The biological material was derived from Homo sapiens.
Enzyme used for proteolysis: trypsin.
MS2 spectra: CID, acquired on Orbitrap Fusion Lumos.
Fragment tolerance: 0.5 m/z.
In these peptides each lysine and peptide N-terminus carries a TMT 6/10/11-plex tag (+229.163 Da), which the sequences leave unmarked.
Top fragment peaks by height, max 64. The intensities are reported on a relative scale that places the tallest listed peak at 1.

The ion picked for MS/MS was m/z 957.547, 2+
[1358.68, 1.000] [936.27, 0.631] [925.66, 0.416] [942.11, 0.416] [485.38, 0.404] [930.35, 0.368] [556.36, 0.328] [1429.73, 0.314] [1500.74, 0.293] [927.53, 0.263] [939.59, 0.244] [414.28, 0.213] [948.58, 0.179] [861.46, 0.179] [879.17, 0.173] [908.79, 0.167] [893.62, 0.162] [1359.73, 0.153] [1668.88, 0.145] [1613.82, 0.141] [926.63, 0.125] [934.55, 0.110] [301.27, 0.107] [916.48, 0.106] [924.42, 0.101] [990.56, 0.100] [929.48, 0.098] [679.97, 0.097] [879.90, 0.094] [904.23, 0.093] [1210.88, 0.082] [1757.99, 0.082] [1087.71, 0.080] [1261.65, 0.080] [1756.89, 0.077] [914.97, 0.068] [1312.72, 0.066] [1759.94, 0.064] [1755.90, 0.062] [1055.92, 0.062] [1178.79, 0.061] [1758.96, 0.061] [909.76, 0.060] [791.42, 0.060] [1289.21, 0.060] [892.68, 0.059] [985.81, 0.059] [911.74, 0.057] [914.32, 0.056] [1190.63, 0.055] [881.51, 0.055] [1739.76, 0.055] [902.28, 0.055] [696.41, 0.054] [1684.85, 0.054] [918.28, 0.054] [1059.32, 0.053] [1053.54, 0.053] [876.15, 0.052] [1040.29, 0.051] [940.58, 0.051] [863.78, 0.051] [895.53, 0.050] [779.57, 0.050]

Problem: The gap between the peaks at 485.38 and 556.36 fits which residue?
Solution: The gap amounts to 70.98; the matching residue is alanine (A) at residue mass 71.04.

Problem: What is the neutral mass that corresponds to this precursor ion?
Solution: 1913.079 Da, from (m/z − 1.00728) × 2.

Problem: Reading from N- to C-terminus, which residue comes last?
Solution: R, that is, arginine.

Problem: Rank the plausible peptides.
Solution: ALAAPAAEEKEEAR - 0.99

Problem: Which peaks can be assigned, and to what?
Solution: 301.27 is b1+ | 414.28 is b2+ | 485.38 is b3+ | 556.36 is b4+ | 679.97 is y10++ | 696.41 is a6+ | 861.46 is y5+ | 924.42 is b8+ | 948.58 is parent-H2O++ | 990.56 is y6+ | 1053.54 is b9+ | 1190.63 is y8+ | 1261.65 is y9+ | 1358.68 is y10+ | 1359.73 is y10+ iso1 | 1429.73 is y11+ | 1500.74 is y12+ | 1613.82 is y13+ | 1668.88 is b12+

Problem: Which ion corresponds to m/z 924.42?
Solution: That peak, m/z 924.42, is b8+: the first 8 residues (ALAAPAAE), charge 1+.

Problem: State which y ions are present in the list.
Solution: y5, y6, y8, y9, y10, y11, y12 and y13.